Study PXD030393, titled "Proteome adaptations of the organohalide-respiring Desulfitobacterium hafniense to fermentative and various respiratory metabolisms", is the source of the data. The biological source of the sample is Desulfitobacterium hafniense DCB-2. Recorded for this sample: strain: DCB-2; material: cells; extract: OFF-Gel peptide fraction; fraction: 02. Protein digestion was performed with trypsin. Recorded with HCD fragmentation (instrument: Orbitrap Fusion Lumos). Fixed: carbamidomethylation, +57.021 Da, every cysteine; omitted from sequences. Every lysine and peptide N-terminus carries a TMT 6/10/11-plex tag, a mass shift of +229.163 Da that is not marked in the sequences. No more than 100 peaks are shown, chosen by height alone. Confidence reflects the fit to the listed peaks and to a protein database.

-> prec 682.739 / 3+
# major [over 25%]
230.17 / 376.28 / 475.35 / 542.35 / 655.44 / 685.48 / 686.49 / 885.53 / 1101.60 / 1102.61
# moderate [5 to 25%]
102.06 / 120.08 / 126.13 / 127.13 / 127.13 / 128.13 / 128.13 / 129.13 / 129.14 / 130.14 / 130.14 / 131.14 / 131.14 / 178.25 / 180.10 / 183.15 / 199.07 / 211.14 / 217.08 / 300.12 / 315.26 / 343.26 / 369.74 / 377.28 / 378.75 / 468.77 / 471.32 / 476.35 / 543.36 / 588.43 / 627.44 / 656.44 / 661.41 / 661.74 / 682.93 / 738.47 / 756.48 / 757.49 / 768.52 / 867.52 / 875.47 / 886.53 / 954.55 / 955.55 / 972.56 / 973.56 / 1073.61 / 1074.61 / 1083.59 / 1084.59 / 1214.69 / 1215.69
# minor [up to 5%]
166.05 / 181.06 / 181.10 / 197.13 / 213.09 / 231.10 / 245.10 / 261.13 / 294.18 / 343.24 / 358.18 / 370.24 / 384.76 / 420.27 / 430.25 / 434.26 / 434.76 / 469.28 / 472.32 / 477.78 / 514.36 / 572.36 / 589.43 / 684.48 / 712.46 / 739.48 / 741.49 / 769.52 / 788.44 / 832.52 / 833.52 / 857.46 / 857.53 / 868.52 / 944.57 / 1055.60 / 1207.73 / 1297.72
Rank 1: IQALTESEIM(ox)PIVK (confidence 0.99)
Monoisotopic mass: 2045.1848 Da
Intensity explained: 87%
Backbone bonds with an ion: 13 of 13
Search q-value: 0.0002
Protein: Alanine racemase (Dhaf_1342, B8G280)
Neutral mass: 2045.195 Da
Order not shown by the fragments: none
Peak labels: 685.48 is y4 | 475.35 is y2 | 1101.60 is b8 | 376.28 is y1 | 655.44 is b4 | 542.35 is b3 | 686.49 is y4 13C | 885.53 is b6 | 1102.61 is b8 13C | 230.17 is whole tag | 756.48 is b5 | 471.32 is b2 | 954.55 is b7-H2O | 972.56 is b7 | 183.15 is int. PI-CO | 1083.59 is b8-H2O | 768.52 is y5-CH4SO | 588.43 is y3 | 129.13 is reporter | 130.14 is reporter | 130.14 is reporter | 131.14 is reporter | 738.47 is b5-H2O | 1073.61 is a8 | 131.14 is reporter | 661.74 is precursor-CH4SO³⁺ 13C | 656.44 is b4 13C | 128.13 is reporter | 127.13 is reporter | 127.13 is reporter | 129.14 is reporter | 126.13 is reporter | 128.13 is reporter | 476.35 is y2 13C | 886.53 is b6 13C | 1084.59 is b8-H2O 13C | 343.26 is b1 | 955.55 is b7-H2O 13C | 757.49 is b5 13C | 102.06 is immonium E | 211.14 is int. PI | 199.07 is int. ES-H2O | 1214.69 is b9 | 973.56 is b7 13C | 867.52 is b6-H2O | 661.41 is precursor-CH4SO³⁺ | 217.08 is int. ES | 1215.69 is b9 13C | 543.36 is b3 13C | 315.26 is a1 | 1074.61 is a8 13C | 627.44 is a4 | 377.28 is y1 13C | 769.52 is y5-CH4SO 13C | 832.52 is y5 | 514.36 is a3 | 231.10 is int. TE | 857.53 is a6 | 944.57 is a7 | 358.18 is int. IM(ox)P | 739.48 is b5-H2O 13C | 343.24 is y4²⁺ | 589.43 is y3 13C | 213.09 is int. TE-H2O | 868.52 is b6-H2O 13C | 833.52 is y5 13C | 245.10 is int. M(ox)P | 261.13 is int. IM(ox) | 1297.72 is b10-CH4SO | 472.32 is b2 13C